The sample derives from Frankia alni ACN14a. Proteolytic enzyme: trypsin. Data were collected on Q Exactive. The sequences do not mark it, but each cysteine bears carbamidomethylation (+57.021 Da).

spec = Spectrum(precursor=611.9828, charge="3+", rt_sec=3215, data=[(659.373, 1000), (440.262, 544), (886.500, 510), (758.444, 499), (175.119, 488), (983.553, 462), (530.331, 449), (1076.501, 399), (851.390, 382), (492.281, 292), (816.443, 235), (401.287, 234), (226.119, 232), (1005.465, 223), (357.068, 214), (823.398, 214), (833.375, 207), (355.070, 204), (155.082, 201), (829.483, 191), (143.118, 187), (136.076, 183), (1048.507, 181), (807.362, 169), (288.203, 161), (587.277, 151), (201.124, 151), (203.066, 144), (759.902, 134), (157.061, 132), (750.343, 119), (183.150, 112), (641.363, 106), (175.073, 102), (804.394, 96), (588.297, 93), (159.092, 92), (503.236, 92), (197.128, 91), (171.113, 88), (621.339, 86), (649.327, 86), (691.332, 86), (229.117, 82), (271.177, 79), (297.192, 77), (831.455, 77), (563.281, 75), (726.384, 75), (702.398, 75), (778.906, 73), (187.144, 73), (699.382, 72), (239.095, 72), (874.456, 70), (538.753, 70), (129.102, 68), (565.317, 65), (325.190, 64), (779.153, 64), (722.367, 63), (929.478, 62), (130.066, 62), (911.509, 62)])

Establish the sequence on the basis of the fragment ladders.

Precursor m/z 611.9828, charge 3+, neutral mass 1832.927 Da.

The y series goes from the C-terminus, and its starting value is water plus a proton (19.018):
y1 175.119: +156.101 = R
y2 288.203: +113.084 = L/I
y3 401.287: +113.084 = L/I
y4 530.331: +129.044 = E
y5 659.373: +129.042 = E
y6 758.444: +99.071 = V
y7 829.483: +71.039 = A
y8 886.500: +57.017 = G
y9 983.553: +97.053 = P
Difference between MH+ and the last y ion: 850.38 = a gap, not read here

b ions: N-terminus first, starting mass one proton (1.007):
b2 203.066: +202.059 = a gap that fits A + M, or D + S (order open)
b(n) 587.277: +384.211 = a gap, not read here
b(n) 750.343: +163.066 = Y
b(n) 851.390: +101.047 = T
b(n) 1005.465: +154.075 = a gap that fits G + P (order open)
b(n) 1076.501: +71.036 = A

Reading, N- to C-terminus: [gap 202.059][gap 384.211]YTPGAVEELLR (unresolved stretches are given as masses). Any L could be I.

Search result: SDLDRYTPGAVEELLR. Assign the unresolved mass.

Gap 202.059 -> SD (202.059)
Gap 384.211 -> LDR (384.212)
The whole peptide comes to 1832.927 Da, against 1832.927 measured.

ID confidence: very high
Interpreted peaks: 136.076 = Y immonium, 143.118 = int(AV-CO), 155.082 = int(PG), 171.113 = int(AV), 175.073 = a2, 175.119 = y1, 201.124 = int(DL-CO), 203.066 = b2, 226.119 = int(PGA), 229.117 = int(DL), 271.177 = y2-NH3, 288.203 = y2, 325.190 = int(PGAV), 401.287 = y3, 492.281 = y9++, 503.236 = b9++, 530.331 = y4, 538.753 = b10++, 587.277 = b5, 641.363 = y5-H2O, 659.373 = y5, 750.343 = b6, 758.444 = y6, 759.902 = y13++, 816.443 = y14++, 823.398 = a7, 829.483 = y7, 833.375 = b7-H2O, 851.390 = b7, 886.500 = y8, 983.553 = y9, 1005.465 = b9, 1048.507 = a10, 1076.501 = b10